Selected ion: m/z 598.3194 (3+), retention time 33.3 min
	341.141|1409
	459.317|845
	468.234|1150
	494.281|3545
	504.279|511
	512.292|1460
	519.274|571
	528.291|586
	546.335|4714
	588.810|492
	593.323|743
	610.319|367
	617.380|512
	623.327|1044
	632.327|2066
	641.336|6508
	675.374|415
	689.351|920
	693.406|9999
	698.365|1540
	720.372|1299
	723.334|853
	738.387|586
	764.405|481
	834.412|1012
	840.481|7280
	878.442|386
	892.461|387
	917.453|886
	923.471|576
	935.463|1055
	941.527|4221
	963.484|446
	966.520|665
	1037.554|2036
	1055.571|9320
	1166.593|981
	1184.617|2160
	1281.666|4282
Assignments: y(4) = 546.34, y(5) +F = 693.41, y(6) +F = 840.48, y(7) +T = 941.53, y(8) +N = 1055.57, y(8)(2+) = 528.29, y(9) +E = 1184.62, y(10) +P = 1281.67, y(10)(2+) = 641.34, y(11)(2+) +N = 698.37, b(5) = 512.29, b(7) +PE = 738.39, y(8)-H2O = 1037.55, y(8)-H2O(2+) = 519.27, y(9)-H2O = 1166.59, y(10)-H2O(2+) = 632.33, y(11)-H2O(2+) = 689.35, b(5)-H2O = 494.28, b(7)-H2O = 720.37, b(8)-H2O = 834.41, b(9)-H2O = 935.46
Assignment: QAVVNPENTFFSVK(cam)R
Probability: 70%
Runners-up: another sequence or form (confidence 30%)

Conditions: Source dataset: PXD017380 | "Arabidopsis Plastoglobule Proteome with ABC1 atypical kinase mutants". The sample under study is from Arabidopsis thaliana. Sample conditions: strain: Col-0; time: 2.5 weeks growth; medium: soil, 16 hour photoperiod. Cleavage enzyme: trypsin. The instrument in this experiment was Q Exactive.